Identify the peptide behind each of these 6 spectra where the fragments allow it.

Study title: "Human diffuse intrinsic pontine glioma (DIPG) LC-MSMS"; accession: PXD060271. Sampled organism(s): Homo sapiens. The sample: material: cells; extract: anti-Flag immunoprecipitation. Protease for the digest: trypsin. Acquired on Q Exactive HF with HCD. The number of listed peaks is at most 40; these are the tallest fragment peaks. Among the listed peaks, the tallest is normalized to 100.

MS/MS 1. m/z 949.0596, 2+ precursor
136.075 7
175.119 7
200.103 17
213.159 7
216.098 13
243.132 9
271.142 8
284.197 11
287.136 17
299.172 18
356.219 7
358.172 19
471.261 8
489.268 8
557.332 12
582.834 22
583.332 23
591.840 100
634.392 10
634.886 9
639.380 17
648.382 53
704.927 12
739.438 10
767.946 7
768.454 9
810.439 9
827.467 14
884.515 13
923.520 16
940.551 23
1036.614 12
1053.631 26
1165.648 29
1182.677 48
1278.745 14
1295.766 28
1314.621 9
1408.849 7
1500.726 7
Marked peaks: {"489.268": "y(6)", "200.103": "b(2) +QA", "299.172": "b(3) +V", "827.467": "b(7)", "940.551": "b(8) +L", "1053.631": "b(9) +I", "1182.677": "b(10) +E", "591.840": "b(10)++", "1295.766": "b(11) +I", "648.382": "b(11)++", "1408.849": "b(12) +I", "704.927": "b(12)++", "471.261": "y(6)-H2O", "810.439": "b(7)-NH3", "923.520": "b(8)-NH3", "1036.614": "b(9)-NH3", "1165.648": "b(10)-NH3", "582.834": "b(10)-H2O++", "583.332": "b(10)-NH3++", "1278.745": "b(11)-NH3", "639.380": "b(11)-H2O++", "739.438": "b(13)-H2O++", "767.946": "b(14)-H2O++", "213.159": "internal-VI", "216.098": "internal-SGA", "243.132": "internal-IE", "271.142": "internal-GAAA", "284.197": "internal-AVI", "287.136": "internal-SGAA", "356.219": "internal-LIE", "768.454": "b(14)-H2O++ M+1"}
Candidate peptides:
  QAVITKE(cam)LIEIISGAAAL 0.25
  QAVITK(cam)ELIEIISGAAAL 0.10
  none of these 0.65
The peaks do not settle the modification site.
Observed mass: 1896.105 Da

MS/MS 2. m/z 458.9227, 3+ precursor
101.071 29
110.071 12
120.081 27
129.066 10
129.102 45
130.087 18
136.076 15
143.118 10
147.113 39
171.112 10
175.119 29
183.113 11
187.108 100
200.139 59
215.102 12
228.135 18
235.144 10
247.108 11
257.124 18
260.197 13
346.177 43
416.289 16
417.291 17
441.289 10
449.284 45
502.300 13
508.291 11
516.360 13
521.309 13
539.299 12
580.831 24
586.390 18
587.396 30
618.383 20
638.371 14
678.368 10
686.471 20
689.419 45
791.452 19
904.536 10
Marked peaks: {"147.113": "y(1) +K", "678.368": "y(5)", "791.452": "y(6) +L", "904.536": "y(7) +I", "580.831": "y(10)++ +GAQ", "215.102": "b(2) +DV", "129.102": "y(1)-H2O", "130.087": "y(1)-NH3", "508.291": "y(8)-NH3++", "187.108": "a(2)", "228.135": "internal-VGA", "257.124": "internal-GAQ", "101.071": "Imm-Q", "110.071": "Imm-H"}
Candidate peptides:
  DVGAQILLH(cam)SHK 0.20
  DVGAQILLHSH(cam)K 0.20
  none of these 0.60
The peaks do not settle the modification site.
Observed mass: 1373.746 Da

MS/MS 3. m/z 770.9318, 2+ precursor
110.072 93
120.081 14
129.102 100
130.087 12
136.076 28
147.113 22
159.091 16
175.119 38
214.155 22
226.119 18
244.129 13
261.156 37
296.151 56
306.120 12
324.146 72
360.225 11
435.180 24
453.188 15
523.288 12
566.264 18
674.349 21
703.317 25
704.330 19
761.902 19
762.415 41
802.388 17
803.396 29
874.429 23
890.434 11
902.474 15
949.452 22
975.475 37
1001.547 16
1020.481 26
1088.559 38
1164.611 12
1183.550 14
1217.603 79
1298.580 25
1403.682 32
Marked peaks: {"147.113": "y(1) +K", "261.156": "y(2) +N", "360.225": "y(3) +V", "523.288": "y(4) +Y", "129.102": "y(1)-H2O", "130.087": "y(1)-NH3", "244.129": "y(2)-NH3", "704.330": "b(6)-NH3", "803.396": "b(7)-NH3", "902.474": "b(8)-NH3", "1001.547": "b(9)-NH3", "1164.611": "b(10)-NH3", "214.155": "a(2)", "762.415": "parent-NH3++", "110.072": "Imm-H", "136.076": "Imm-Y"}
Candidate peptides:
  QIGVEH(cam)VVVYVNK 0.25
  QIGVE(cam)HVVVYVNK 0.10
  none of these 0.65
The peaks do not settle the modification site.
Observed mass: 1539.849 Da

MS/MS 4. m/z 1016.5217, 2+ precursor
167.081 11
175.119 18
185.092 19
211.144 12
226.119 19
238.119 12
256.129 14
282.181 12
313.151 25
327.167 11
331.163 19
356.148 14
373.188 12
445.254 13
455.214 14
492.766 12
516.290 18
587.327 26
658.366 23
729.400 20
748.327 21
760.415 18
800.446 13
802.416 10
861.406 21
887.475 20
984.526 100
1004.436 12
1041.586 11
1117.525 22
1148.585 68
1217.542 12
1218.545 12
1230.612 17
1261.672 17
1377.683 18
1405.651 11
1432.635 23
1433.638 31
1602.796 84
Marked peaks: {"175.119": "y(1) +R", "1004.436": "y(8)", "1117.525": "y(9) +L", "1230.612": "y(10) +I", "1377.683": "y(11) +F", "1602.796": "y(13) +PQ", "331.163": "b(3) +TTQ", "802.416": "b(7)", "185.092": "b(2)-H2O", "313.151": "b(3)-H2O", "373.188": "internal-PQF"}
Candidate peptides:
  TTQVPQFILD(-h2o)DFIQNDR 0.15
  TTQVPQFILDD(-h2o)FIQNDR 0.15
  TTQVPQFILDDFIQND(-h2o)R 0.10
  none of these 0.60
The peaks do not settle the modification site.
Observed mass: 2031.029 Da

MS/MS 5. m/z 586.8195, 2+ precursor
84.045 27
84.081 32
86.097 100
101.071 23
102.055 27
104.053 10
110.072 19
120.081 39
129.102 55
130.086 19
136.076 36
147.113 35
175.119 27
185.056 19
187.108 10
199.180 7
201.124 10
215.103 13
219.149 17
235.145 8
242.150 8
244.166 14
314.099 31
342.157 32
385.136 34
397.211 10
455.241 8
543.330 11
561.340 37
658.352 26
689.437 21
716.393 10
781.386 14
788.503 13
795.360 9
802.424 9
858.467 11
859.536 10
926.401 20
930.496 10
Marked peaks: {"147.113": "y(1) +K", "561.340": "y(5)", "689.437": "y(6) +K", "788.503": "y(7) +V", "859.536": "y(8) +A", "185.056": "b(2) +SD(-h2o)", "314.099": "b(3) +E", "385.136": "b(4) +A", "129.102": "y(1)-H2O", "130.086": "y(1)-NH3", "84.045": "Imm-E-H2O", "84.081": "Imm-K-NH3", "86.097": "Imm-L/I", "102.055": "Imm-E", "120.081": "Imm-F"}
Candidate peptides:
  SD(-h2o)EAVKPFGLK 0.65
  S(-h2o)DEAVKPFGLK 0.25
  none of these 0.10
The peaks do not settle the modification site.
Source protein: Fatty acid synthase (FASN, P49327); Observed mass: 1171.624 Da

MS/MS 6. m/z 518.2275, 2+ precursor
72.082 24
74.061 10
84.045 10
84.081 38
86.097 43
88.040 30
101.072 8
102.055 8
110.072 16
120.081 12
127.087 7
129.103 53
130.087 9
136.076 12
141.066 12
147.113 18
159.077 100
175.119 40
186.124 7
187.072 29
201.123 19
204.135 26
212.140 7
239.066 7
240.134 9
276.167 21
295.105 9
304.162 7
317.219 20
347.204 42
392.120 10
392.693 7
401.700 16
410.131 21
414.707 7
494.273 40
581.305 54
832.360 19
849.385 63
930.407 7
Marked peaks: {"175.119": "y(1) +R", "276.167": "y(2) +T", "347.204": "y(3) +A", "494.273": "y(4) +F", "581.305": "y(5) +S", "849.385": "y(8) +N(-nh3)GN", "187.072": "b(2) +DA", "832.360": "y(8)-NH3", "88.040": "a(1)", "159.077": "a(2)", "74.061": "Imm-T", "120.081": "Imm-F"}
Candidate peptides:
  DAN(-nh3)GNSFATR 0.40
  DANGN(-nh3)SFATR 0.35
  none of these 0.25
The peaks do not settle the modification site.
Observed mass: 1034.440 Da